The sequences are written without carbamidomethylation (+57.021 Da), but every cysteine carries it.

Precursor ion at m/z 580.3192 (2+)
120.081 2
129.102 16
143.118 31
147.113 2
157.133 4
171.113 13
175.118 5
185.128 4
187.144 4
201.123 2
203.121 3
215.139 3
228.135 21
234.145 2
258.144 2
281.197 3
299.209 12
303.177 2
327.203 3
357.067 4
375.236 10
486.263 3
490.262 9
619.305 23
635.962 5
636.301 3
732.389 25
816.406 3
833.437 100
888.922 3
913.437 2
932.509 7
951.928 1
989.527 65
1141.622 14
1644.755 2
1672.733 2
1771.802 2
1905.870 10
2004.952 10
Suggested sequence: GIGVTLEDSLR (99%)
Calculated monoisotopic mass: 1158.6245 Da
Share of listed intensity explained: 78%
Cleavages seen: 8 of 10
Neutral mass: 1158.624 Da
Peaks accounted for:
175.118 y1
375.236 y3
490.262 y4
619.305 y5
732.389 y6
833.437 y7
932.509 y8
989.527 y9
171.113 b2
228.135 b3
327.203 b4
816.406 y7-NH3
486.263 y9-H2O++
143.118 a2
299.209 a4
187.144 internal TL-CO
201.123 internal VT
215.139 internal TL
258.144 internal GVT

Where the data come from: The study's record names Spodoptera frugiperda and Trichoplusia ni. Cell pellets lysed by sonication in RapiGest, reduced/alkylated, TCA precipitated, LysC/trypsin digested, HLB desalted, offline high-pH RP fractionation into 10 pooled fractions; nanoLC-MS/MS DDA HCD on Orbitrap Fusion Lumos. Sample conditions: strain: High Five; material: cells; extract: tryptic peptides, high pH reversed-phase prefractionated; method: MaxQuant Andromeda peak list, HCD FTMS. Digestion enzyme: trypsin. Where isotope peaks gave a fragment's charge, it was converted to its singly charged m/z.